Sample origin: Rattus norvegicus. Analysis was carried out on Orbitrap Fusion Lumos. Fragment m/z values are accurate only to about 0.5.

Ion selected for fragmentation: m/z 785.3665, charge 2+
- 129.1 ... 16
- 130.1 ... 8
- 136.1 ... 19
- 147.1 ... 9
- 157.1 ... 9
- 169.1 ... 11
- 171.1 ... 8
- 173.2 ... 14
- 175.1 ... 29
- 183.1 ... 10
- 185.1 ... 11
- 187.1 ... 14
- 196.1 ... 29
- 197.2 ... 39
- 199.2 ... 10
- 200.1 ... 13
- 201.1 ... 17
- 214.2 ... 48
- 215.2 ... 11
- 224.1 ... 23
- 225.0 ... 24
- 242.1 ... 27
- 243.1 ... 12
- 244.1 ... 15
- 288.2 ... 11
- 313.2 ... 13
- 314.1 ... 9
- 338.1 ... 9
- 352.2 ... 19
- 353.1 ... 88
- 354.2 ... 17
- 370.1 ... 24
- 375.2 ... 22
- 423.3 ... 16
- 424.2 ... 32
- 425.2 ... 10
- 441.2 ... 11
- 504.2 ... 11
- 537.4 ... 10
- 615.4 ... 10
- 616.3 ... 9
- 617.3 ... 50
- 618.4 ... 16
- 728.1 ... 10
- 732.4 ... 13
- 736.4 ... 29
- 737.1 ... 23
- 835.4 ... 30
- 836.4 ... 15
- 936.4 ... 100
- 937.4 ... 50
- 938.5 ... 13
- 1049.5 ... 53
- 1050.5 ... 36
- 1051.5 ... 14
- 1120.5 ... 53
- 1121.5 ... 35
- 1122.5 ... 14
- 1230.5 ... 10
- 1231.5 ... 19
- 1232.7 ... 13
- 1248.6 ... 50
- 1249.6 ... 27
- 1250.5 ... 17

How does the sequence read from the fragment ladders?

The uncharged mass of the precursor at m/z 785.3665 (2+) is 1568.718 Da.

Stepping through the y ions from the C-terminus, beginning from water plus a proton (19.018):
y1 175.1: +156.1 = R
y2 288.2: +113.1 = L/I
y3 375.2: +87.0 = S
y4 504.2: +129.0 = E
y5 617.3: +113.1 = L/I
y6 732.4: +115.1 = D
y7 835.4: +103.0 = C
Final y -> MH+: 734.3 = a gap of unknown composition

b-ion series, N-terminus onward, starting at 1.007 (a proton):
b2 242.1: +241.1 = maybe K/Q + L/I; order not shown
b3 370.1: +128.0 = K/Q
b4 441.2: +71.1 = A

b 441.2 plus y 835.4 differs from the neutral mass plus two protons by 294.1 = maybe F + F, or F + M(+15.99), or M + Y, or M(+15.99) + M(+15.99); order not shown

Reading, N- to C-terminus: <gap 241.1>(K/Q)A<gap 294.1>CDLESLR (unresolved stretches are given as masses). Mass does not tell L from I, so L stands for either.

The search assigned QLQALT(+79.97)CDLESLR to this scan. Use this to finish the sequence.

The gap of 241.1 is QL, calculated 241.143.
The gap of 294.1 is LT(+79.97), calculated 294.098.
The whole peptide comes to 1568.727 Da, against 1568.718 measured.

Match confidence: 90%
Fragment assignments: 157.1: y1-H2O, 175.1: y1, 214.2: a2, 224.1: b2-H2O, 225.0: b2-NH3, 242.1: b2, 288.2: y2, 352.2: b3-H2O, 353.1: b3-NH3, 354.2: b3-NH3 M+1, 370.1: b3, 375.2: y3, 423.3: b4-H2O, 424.2: b4-NH3, 425.2: b4-NH3 M+1, 441.2: b4, 504.2: y4, 617.3: y5, 618.4: y5 M+1, 732.4: y6, 736.4: precursor-H3PO4++, 835.4: y7, 836.4: y7 M+1, 936.4: b8-NH3, 937.4: b8-NH3 M+1, 1230.5: y11-H3PO4